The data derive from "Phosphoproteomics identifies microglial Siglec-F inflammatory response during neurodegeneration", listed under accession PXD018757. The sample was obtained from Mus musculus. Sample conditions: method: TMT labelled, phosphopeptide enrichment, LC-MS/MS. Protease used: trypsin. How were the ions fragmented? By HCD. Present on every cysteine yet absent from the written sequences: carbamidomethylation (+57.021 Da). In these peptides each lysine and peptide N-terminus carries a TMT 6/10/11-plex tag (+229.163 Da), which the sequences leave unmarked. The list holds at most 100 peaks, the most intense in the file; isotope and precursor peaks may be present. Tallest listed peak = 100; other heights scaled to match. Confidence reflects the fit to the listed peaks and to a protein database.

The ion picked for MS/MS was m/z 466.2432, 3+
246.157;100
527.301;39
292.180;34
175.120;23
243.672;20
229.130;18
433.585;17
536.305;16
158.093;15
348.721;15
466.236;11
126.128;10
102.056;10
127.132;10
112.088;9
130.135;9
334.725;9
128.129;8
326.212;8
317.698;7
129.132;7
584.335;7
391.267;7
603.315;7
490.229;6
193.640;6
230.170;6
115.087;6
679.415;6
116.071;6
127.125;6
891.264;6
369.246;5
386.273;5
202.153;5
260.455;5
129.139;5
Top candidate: RQS[Phospho]LIEDAR (0.99)
Elemental formula: C52[13C]4H99N17[15N]O21P
Calculated monoisotopic mass: 1395.7074 Da
Explained intensity: 75%
Bonds covered: 5 of 8
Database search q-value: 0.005
Residues the ladder does not order: Q2-L4, E6-D7
Marked peaks: 102.056 imm E, 112.088 imm R-NH3, 126.128 reporter ion, 127.125 reporter ion, 127.132 reporter ion, 128.129 reporter ion, 129.132 reporter ion, 129.139 reporter ion, 130.135 reporter ion, 158.093 y1-NH3, 175.120 y1, 193.640 b1++, 229.130 y2-NH3, 230.170 whole tag, 246.157 y2, 292.180 b3-H3PO4++, 348.721 b4-H3PO4++, 386.273 b1, 433.585 precursor-H3PO4+++, 490.229 y4, 527.301 b7-H3PO4++, 603.315 y5